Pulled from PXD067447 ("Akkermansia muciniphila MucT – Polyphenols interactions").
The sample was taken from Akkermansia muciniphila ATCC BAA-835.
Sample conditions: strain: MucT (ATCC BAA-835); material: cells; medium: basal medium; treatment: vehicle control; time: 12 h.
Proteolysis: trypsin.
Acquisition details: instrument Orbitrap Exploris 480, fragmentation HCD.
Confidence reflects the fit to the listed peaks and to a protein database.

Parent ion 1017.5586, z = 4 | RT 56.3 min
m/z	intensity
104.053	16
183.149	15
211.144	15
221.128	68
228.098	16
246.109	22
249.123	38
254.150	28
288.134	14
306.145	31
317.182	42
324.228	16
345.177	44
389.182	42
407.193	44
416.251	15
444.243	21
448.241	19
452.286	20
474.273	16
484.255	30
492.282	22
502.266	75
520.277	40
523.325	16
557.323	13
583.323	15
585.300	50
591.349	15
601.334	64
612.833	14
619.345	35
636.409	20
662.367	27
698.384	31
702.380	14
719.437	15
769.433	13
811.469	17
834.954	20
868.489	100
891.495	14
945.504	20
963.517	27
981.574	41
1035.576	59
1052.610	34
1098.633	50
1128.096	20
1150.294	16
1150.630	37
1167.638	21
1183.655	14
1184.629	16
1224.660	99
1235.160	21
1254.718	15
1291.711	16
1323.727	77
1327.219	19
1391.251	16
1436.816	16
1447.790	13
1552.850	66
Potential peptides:
1) TFGTLVTSGVPILQALTITKDTAGNMIVGDAIGLIHDSVK | 99%
Molecular formula: C181H304N46O57S
Precursor error: +0.7 ppm
Explained intensity: 84%
Bond coverage: 23 of 39
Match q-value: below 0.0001
Precursor neutral mass: 4066.205 Da
Marked peaks: 104.05 is immonium M, 183.15 is int PI-CO, 211.14 is int PI, 221.13 is a2, 228.10 is int TSG-H2O, 246.11 is int TSG, 249.12 is b2, 254.15 is int GVP, 288.13 is b3-H2O, 306.15 is b3, 324.23 is int PIL, 345.18 is int TKD, 389.18 is b4-H2O, 407.19 is b4, 448.24 is y4, 452.29 is int PILQ, 492.28 is a5, 502.27 is b5-H2O, 520.28 is b5, 523.33 is int PILQA, 585.30 is y5, 591.35 is a6, 601.33 is b6-H2O, 612.83 is y12++, 619.35 is b6, 636.41 is int PILQAL, 662.37 is y13++, 698.38 is y6, 702.38 is b7-H2O, 811.47 is y7, 868.49 is y8, 945.50 is b10-H2O, 963.52 is b10, 981.57 is y9, 1035.58 is y30+++, 1052.61 is y10, 1128.10 is y22++, 1150.29 is y34+++, 1150.63 is y34+++ M+1, 1167.64 is y11, 1184.63 is y23++, 1224.66 is y12, 1235.16 is y24++, 1323.73 is y13, 1327.22 is y26++, 1391.25 is y27++, 1436.82 is y14, 1447.79 is y28++, 1552.85 is y30++